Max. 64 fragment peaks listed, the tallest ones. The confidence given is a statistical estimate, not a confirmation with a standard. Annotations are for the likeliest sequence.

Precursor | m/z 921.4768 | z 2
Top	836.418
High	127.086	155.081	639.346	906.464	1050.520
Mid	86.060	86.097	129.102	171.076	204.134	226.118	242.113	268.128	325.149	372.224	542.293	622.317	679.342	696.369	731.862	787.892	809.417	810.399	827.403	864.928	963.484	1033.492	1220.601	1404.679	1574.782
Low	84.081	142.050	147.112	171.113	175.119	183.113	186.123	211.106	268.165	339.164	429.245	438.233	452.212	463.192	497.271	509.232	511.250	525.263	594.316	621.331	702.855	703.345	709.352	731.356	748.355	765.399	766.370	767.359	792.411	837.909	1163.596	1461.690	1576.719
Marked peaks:
836.418,y19²⁺
906.464,y10
127.086,internal-GP-CO
1050.520,y12
639.346,y7
155.081,internal-GP
787.892,y18²⁺
963.484,y11
864.928,y20²⁺
268.128,internal-GPP(+15.99)
372.224,y4
1574.782,y18
542.293,y6
809.417,y9
622.317,b7
204.134,y2
171.076,internal-P(+15.99)G
696.369,y8
325.149,internal-GPP(+15.99)G
679.342,b8
86.097,immonium L/I
1033.492,y12-NH3
129.102,y1-H2O
827.403,y19-H2O²⁺
226.118,internal-GPA
242.113,internal-GPS
429.245,y5
84.081,immonium K-NH3
438.233,b5
268.165,b3
509.232,internal-PP(+15.99)GPSG
147.112,y1
525.263,y6-NH3
452.212,internal-PP(+15.99)GPS
171.113,b2
339.164,internal-P(+15.99)GPA
186.123,y2-H2O
1163.596,y13
211.106,internal-PP(+15.99)
702.855,y16²⁺
183.113,internal-PP(+15.99)-CO
Putative peptide: IGPP(+15.99)GPSGISGPP(+15.99)GPP(+15.99)GPAGK
Confidence in the match: fair, 75%
Observed mass: 1840.939 Da

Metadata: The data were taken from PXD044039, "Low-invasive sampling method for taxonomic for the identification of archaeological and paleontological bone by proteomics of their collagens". Experimental condition: material: bone. Proteins were cut into peptides with trypsin. Data were collected on Q Exactive Plus.